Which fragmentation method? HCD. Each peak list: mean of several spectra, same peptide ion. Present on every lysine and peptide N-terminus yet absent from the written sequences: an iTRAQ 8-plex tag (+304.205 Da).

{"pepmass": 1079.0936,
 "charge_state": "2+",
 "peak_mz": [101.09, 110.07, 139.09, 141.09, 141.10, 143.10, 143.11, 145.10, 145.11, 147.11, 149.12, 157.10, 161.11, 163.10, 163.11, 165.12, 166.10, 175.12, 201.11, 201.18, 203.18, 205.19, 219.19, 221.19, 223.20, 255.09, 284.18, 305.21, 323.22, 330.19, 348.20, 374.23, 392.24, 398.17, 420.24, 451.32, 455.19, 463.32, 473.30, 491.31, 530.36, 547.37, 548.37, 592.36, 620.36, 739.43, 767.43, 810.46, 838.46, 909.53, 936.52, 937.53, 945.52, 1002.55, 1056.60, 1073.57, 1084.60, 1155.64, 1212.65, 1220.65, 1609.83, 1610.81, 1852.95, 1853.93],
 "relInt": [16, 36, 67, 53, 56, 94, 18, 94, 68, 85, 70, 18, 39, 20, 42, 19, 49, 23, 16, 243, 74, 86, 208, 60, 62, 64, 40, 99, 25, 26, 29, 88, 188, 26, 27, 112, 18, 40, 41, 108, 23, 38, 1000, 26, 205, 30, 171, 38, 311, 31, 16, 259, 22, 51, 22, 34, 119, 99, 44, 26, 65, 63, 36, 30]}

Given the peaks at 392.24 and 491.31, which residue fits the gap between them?
Between the peaks lies a gap of 99.07, matching valine (V), for which the residue mass is 99.07.

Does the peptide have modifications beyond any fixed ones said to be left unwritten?
Modifications to report: none.

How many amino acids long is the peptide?
Residue count: 15.

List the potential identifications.
SVEFAVFAGPANDPK, probability 99%

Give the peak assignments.
  451.32 y1
  548.37 y2
  945.52 y6
  1002.55 y7
  1073.57 y8
  1220.65 y9
  392.24 b1
  491.31 b2
  620.36 b3
  767.43 b4
  838.46 b5
  937.53 b6
  1084.60 b7
  1155.64 b8
  1212.65 b9
  1609.83 b13
  530.36 y2-H2O
  473.30 b2-H2O
  463.32 a2
  592.36 a3
  739.43 a4
  810.46 a5
  909.53 a6
  1056.60 a7
  398.17 PAND internal
  305.21 cleaved tag
  1610.81 b13 13C

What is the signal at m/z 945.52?
The peak at m/z 945.52 belongs to y6, i.e. the last 6 residues (PANDPK), charge 1+.

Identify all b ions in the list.
b1, b2, b3, b4, b5, b6, b7, b8, b9 and b13.